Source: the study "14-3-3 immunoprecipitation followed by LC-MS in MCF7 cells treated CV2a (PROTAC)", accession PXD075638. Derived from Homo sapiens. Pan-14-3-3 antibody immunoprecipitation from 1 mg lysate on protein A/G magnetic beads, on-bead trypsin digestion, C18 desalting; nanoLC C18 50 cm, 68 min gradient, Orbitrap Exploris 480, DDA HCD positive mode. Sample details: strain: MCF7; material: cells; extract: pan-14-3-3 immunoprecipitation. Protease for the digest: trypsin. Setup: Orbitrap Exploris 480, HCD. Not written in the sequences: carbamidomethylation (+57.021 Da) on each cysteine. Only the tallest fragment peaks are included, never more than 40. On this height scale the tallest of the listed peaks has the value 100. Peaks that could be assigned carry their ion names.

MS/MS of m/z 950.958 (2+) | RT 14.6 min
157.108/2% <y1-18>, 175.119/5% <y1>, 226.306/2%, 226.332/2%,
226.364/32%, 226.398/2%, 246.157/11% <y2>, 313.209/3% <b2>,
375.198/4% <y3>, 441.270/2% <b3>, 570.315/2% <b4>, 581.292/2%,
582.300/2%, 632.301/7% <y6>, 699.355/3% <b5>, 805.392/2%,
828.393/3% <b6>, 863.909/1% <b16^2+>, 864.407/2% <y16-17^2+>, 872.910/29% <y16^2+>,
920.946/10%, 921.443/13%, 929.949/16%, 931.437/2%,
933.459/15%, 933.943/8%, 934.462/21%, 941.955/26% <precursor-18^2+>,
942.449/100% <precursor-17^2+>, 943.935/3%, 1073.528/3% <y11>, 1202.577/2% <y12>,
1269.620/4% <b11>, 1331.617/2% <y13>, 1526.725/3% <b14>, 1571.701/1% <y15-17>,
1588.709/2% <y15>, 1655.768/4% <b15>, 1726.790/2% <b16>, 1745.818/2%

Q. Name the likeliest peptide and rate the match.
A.
* RRQEEEAGALEAGEEAR 0.99

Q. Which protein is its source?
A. Myosin-14 (MYH14, Q7Z406), residues 1395 to 1411.

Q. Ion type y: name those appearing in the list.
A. y1, y2, y3, y6, y11, y12, y13, y15 and y16.

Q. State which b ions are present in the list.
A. b2, b3, b4, b5, b6, b11, b14, b15 and b16.

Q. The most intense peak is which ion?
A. m/z 942.449 is due to precursor-17^2+, that is, the whole peptide after loss of ammonia.